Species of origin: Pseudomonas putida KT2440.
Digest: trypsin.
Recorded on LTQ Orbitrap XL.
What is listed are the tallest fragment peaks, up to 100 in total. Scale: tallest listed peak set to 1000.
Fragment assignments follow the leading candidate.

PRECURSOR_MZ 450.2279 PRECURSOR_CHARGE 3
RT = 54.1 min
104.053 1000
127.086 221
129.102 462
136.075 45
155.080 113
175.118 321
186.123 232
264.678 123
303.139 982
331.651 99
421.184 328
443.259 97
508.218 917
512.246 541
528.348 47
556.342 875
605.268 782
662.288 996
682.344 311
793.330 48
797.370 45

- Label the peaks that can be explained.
  y(4) = 421.184, y(5) +S = 508.218, y(6) +P = 605.268, y(6) 2+ = 303.139, y(7) +G = 662.288, y(7) 2+ = 331.651, y(8) +M = 793.330, b(2) +GK = 186.123, b(5) +VTG = 443.259, b(6) +I = 556.342, y(1)-H2O = 129.102, a(6) = 528.348, internal GP-CO = 127.086, internal GP = 155.080, imm. M = 104.053

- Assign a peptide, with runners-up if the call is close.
  1) GKVTGIMGPSGC[+57.0215]GK: very strong

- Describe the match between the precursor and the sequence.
  The computed m/z is 450.2286; the error is therefore -1.5 ppm.